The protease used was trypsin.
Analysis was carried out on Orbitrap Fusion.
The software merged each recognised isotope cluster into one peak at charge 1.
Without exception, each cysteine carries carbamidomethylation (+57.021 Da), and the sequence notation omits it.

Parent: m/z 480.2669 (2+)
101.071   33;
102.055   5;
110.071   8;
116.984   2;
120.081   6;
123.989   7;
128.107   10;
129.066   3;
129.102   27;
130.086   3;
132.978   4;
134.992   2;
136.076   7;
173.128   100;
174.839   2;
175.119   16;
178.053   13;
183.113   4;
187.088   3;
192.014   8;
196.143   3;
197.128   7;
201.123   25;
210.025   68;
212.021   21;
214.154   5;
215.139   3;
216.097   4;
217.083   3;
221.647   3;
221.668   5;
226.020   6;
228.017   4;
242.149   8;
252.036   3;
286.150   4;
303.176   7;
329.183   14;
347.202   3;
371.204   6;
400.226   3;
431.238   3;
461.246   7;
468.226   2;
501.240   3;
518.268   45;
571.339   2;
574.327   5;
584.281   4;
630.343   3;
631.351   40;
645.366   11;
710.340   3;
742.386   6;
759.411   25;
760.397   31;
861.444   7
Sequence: SLQISQQR
Match confidence: 0.99
Next best: none
Modifications: none | Elemental formula: C39H70N14O14 | Mass error: -0.4 ppm | Explained intensity: 52% | Cleavages seen: 6 of 7 | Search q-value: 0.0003 | Precursor neutral mass: 958.519 Da | Residues whose order the peaks leave open: S1-L2
Assignments:
101.071 Q immonium
173.128 a2+
175.119 y1+
183.113 b2-H2O+
201.123 b2+
214.154 int. LQ-CO
216.097 int. SQ
242.149 int. LQ
286.150 y2-NH3+
303.176 y2+
329.183 b3+
371.204 y6-H2O++
431.238 y3+
501.240 y4-NH3+
518.268 y4+
631.351 y5+
742.386 y6-NH3+
759.411 y6+